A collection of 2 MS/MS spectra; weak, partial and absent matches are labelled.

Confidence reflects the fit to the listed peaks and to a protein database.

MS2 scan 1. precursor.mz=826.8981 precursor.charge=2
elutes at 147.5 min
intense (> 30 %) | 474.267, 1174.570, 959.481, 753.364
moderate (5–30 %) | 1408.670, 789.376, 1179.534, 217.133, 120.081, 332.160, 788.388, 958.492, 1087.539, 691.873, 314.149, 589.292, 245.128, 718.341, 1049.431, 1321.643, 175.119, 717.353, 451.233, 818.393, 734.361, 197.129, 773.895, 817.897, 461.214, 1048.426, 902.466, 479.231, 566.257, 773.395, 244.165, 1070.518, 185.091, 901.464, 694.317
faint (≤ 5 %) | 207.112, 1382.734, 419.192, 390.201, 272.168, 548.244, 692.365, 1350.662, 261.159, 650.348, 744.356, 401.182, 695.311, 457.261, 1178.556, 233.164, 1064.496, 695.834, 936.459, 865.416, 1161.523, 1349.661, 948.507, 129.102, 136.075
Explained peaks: imm F at 120.081; y(1) at 175.119; int. PS at 185.091; a(2) at 217.133; b(2) at 245.128; b(3)-H2O at 314.149; b(3) at 332.160; int. PSFS at 419.192; a(4) at 451.233; b(4)-H2O at 461.214; y(4) at 474.267; b(4) at 479.231; b(5)-H2O at 548.244; b(5) at 566.257; y(5) at 589.292; b(6) at 694.317; y(13)-H2O++ at 695.834; y(6) at 718.341; y(14)-H2O++ at 744.356; y(14)++ at 753.364; y(7) at 789.376; precursor-H2O++ at 817.897; precursor-NH3++ at 818.393; y(8) at 902.466; y(9) at 959.481; b(10) at 1064.496; y(10)-NH3 at 1070.518; y(10) at 1087.539; b(11)-H2O at 1161.523; y(11) at 1174.570; b(11) at 1179.534; y(12) at 1321.643; y(13) at 1408.670
Peptide call: FPSFSQGLAQ(deam)DPTTR
Posterior probability: 50%
Alternative assignments: FPSFSQ(deam)GLAQDPTTR [35%]

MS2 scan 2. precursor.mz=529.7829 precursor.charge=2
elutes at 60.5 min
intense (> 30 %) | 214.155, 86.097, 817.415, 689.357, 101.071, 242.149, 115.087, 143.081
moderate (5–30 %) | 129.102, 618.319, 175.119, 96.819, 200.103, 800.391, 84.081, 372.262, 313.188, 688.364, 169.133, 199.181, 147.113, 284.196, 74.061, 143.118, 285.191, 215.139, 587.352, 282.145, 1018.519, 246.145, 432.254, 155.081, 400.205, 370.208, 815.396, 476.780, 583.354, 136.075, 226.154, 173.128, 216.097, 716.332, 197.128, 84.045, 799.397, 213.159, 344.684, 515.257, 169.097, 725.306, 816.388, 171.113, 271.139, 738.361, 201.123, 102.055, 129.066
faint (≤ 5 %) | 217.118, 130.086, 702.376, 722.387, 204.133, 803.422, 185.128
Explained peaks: imm E-H2O at 84.045; imm L/I at 86.097; a(1) at 101.071; imm E at 102.055; b(1) at 129.066; int. GL-CO at 143.118; int. GL at 171.113; y(1) at 175.119; int. QA at 200.103; a(2) at 214.155; b(2) at 242.149; int. LQA at 313.188; b(3) at 370.208; y(8)-H2O++ at 400.205; y(4) at 432.254; y(6) at 618.319; y(7) at 689.357; y(8)-H2O at 799.397; y(8)-NH3 at 800.391; y(8) at 817.415
Peptide call: (cam)-ALQAGESGLR
Posterior probability: 80%
Alternative assignments: none

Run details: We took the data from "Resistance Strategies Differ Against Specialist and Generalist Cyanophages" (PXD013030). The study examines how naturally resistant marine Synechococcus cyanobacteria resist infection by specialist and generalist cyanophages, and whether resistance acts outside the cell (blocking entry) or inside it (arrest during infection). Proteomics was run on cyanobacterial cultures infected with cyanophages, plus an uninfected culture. The sample: organism: Synechococcus; treatment: cyanophage infection. Enzymatic digestion was performed using trypsin. Note that the data were acquired on Q Exactive with HCD fragmentation.